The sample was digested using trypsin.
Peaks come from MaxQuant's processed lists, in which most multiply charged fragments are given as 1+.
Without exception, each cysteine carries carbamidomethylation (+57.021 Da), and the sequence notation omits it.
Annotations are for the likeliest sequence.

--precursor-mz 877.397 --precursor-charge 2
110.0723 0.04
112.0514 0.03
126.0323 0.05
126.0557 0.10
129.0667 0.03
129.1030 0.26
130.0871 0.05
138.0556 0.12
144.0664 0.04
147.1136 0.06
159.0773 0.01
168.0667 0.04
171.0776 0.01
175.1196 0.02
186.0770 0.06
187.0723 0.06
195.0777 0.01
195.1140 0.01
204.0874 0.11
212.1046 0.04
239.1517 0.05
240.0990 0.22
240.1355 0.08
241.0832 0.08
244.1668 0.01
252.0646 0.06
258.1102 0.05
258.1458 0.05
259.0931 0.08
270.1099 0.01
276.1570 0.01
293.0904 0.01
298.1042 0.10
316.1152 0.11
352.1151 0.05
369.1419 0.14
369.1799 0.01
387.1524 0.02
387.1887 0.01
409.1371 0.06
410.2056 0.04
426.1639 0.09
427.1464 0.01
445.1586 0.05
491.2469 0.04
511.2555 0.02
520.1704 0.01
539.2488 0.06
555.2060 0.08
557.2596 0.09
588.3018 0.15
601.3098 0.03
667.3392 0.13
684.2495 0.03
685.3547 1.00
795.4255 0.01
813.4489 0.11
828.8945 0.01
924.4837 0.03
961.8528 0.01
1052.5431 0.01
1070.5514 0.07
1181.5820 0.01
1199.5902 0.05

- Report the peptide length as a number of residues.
  Length: 15 residues.

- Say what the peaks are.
  129.1030 (y1-H2O) | 130.0871 (y1-NH3) | 147.1136 (y1) | 159.0773 (int(EG-CO)) | 187.0723 (int(EG)) | 195.1140 (int(PP)) | 212.1046 (a2) | 240.0990 (b2) | 241.0832 (int(EE-H2O)) | 258.1102 (int(QE)) | 258.1458 (y2-H2O) | 259.0931 (int(EE)) | 276.1570 (y2) | 298.1042 (int(EGE-H2O)) | 316.1152 (int(EGE)) | 352.1151 (b3-NH3) | 369.1419 (b3) | 387.1524 (int(EEQ)) | 387.1887 (y3-NH3) | 409.1371 (b4-NH3) | 410.2056 (int(PPSQ)) | 426.1639 (b4) | 445.1586 (int(EGEE)) | 491.2469 (y4) | 539.2488 (int(PPSQE)) | 555.2060 (b5) | 588.3018 (y5) | 667.3392 (y6-H2O) | 684.2495 (b6) | 685.3547 (y6) | 813.4489 (y7) | 924.4837 (y8-NH3) | 1052.5431 (y9-H2O) | 1070.5514 (y9) | 1181.5820 (y10-H2O) | 1199.5902 (y10)

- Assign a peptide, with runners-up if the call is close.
  [-17.0265]-QQEGEEEQKPPSQEK, 0.99

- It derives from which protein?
  CSD domain-containing protein (A0A913XFC3), residues 255 to 269.

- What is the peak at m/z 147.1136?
  m/z 147.1136 is due to y1, that is, the last residue (K), charge 1+.

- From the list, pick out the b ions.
  b2, b3, b4, b5 and b6.

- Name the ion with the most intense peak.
  m/z: 685.3547 | Ion: y6 | Description: the last 6 residues (PPSQEK), charge 1+